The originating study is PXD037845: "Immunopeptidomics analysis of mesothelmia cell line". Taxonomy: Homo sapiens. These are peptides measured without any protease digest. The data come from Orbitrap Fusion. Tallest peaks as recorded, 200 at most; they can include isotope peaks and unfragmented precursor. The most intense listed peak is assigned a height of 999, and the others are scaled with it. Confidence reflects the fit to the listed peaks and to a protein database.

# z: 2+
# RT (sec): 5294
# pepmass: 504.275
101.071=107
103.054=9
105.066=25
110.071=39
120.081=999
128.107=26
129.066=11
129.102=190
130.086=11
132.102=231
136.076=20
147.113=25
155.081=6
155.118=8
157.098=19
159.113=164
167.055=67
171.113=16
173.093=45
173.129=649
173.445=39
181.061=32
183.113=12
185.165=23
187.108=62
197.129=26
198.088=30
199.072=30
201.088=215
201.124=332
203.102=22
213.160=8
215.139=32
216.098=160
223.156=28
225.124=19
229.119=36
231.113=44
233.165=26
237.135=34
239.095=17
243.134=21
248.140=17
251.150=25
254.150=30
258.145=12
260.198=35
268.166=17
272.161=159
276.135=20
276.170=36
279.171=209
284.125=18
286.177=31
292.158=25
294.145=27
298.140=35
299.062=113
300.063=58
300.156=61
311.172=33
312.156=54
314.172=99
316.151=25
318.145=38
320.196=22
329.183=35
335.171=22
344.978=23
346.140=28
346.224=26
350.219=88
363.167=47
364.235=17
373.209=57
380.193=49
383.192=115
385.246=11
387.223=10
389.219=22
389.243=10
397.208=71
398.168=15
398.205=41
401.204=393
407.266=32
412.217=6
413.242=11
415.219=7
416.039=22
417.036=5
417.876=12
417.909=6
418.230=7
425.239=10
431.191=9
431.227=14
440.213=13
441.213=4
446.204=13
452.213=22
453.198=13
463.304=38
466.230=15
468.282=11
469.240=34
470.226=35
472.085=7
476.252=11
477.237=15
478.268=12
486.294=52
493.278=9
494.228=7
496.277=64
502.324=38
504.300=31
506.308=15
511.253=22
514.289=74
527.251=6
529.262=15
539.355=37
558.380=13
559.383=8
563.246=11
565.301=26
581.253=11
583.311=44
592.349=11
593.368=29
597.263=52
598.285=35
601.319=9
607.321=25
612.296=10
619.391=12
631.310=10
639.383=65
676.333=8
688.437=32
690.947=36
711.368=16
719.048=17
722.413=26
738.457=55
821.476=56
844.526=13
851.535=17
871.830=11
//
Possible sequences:
* TVAEISQFL, probability 0.99
Modified residues: none | Theoretical neutral mass: 1006.5335 Da | From protein: ADP-ribosylation factor-like protein 5A (ARL5A, Q9Y689) | Taxon: Homo sapiens | Precursor neutral mass: 1006.535 Da | Stretches of unproven order: T1-V2
Assigned peaks:
132.102 y1
279.171 y2
201.124 b2
272.161 b3
401.204 b4
514.289 b5
601.319 b6
389.219 y3-18
476.252 y4-18
477.237 y4-17
183.113 b2-18
254.150 b3-18
383.192 b4-18
496.277 b5-18
583.311 b6-18
711.368 b7-18
173.129 a2
373.209 a4
486.294 a5
171.113 int(VA)
173.093 int(AE-28)
198.088 int(SQ-18)
201.088 int(AE)
215.139 int(EI-28)
216.098 int(SQ)
225.124 int(EI-18)
243.134 int(EI)
248.140 int(QF-28)
276.135 int(QF)
300.156 int(VAE)
311.172 int(ISQ-18)
314.172 int(AEI)
329.183 int(ISQ)
363.167 int(SQF)
413.242 int(VAEI)
101.071 Imm-Q
120.081 Imm-F
Likely interfering peptide: GVIVHIIEK, 2+, precursor 504.32. Ions: y1 147.113, b2 157.098, y3 389.243, y4 502.324, b5 506.308, b6 619.391, y5 639.383, y7 851.535